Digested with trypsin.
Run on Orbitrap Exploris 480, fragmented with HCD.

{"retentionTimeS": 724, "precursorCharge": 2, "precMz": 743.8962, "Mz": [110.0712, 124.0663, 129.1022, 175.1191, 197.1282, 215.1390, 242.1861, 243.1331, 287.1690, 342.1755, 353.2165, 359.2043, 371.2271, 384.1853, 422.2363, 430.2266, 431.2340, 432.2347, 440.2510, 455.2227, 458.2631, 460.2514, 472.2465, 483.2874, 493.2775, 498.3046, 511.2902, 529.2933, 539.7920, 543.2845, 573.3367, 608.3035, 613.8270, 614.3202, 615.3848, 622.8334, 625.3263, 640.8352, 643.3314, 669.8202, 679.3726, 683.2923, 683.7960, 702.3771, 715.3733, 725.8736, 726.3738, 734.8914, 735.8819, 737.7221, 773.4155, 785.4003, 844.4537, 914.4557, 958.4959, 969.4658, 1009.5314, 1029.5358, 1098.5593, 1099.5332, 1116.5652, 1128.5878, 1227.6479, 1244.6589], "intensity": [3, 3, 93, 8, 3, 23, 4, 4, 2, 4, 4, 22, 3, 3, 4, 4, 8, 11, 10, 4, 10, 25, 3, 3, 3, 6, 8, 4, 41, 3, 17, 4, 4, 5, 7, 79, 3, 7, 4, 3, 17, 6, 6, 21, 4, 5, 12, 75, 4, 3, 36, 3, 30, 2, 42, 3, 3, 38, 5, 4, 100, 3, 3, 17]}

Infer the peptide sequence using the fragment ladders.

The uncharged mass of the precursor at m/z 743.8962 (2+) is 1485.778 Da.

The y ions, taken from the C-terminus, build up from water plus a proton (19.018):
y1 175.1191: +156.1013 = R
y3 359.2043: +184.0852 = a gap that could be P + S
y4 460.2514: +101.0471 = T
y5 573.3367: +113.0853 = L/I
y6 702.3771: +129.0404 = E
y7 773.4155: +71.0384 = A
y8 844.4537: +71.0382 = A
y9 958.4959: +114.0422 = N
y10 1029.5358: +71.0399 = A
y11 1116.5652: +87.0294 = S
y12 1244.6589: +128.0937 = K
From: last y ion; to: whole peptide (MH+); difference: 242.13 = a gap that could be E + L/I, or K + N

Start at 1.007 (a proton) and follow the b series from the N-terminus:
b2 243.1331: +242.1258 = a gap that could be E + L/I, or K + N
b3 371.2271: +128.0940 = K
b4 458.2631: +87.0360 = S
b5 529.2933: +71.0302 = A
b? 914.4557: +385.1624 = a gap, not read here
b? 1128.5878: +214.1321 = a gap that could be L/I + T
Delta (MH+ - H2O - last b): 340.19 = a gap, not read here

Sequence with mass gaps: [242.1258 Da]KSANAAELT[184.0852 Da]R. Mass does not tell L from I, so L stands for either.

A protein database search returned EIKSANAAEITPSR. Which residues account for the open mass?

EI weighs 242.127, for the gap of 242.1258.
PS weighs 184.085, for the gap of 184.0852.
Peptide mass: 1485.779 Da (calculated).

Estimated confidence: 99%
Peak labels: 175.1191 = y1 | 215.1390 = a2 | 242.1861 = int. IK | 243.1331 = b2 | 287.1690 = int. KSA | 342.1755 = y3-NH3 | 353.2165 = b3-H2O | 359.2043 = y3 | 371.2271 = b3 | 440.2510 = b4-H2O | 458.2631 = b4 | 460.2514 = y4 | 511.2902 = b5-H2O | 529.2933 = b5 | 573.3367 = y5 | 613.8270 = y12-H2O++ | 614.3202 = y12-NH3++ | 622.8334 = y12++ | 625.3263 = b6-H2O | 679.3726 = y13++ | 702.3771 = y6 | 734.8914 = p-H2O++ | 773.4155 = y7 | 844.4537 = y8 | 914.4557 = b9 | 958.4959 = y9 | 1009.5314 = b10-H2O | 1029.5358 = y10 | 1098.5593 = y11-H2O | 1099.5332 = y11-NH3 | 1116.5652 = y11 | 1128.5878 = b11 | 1244.6589 = y12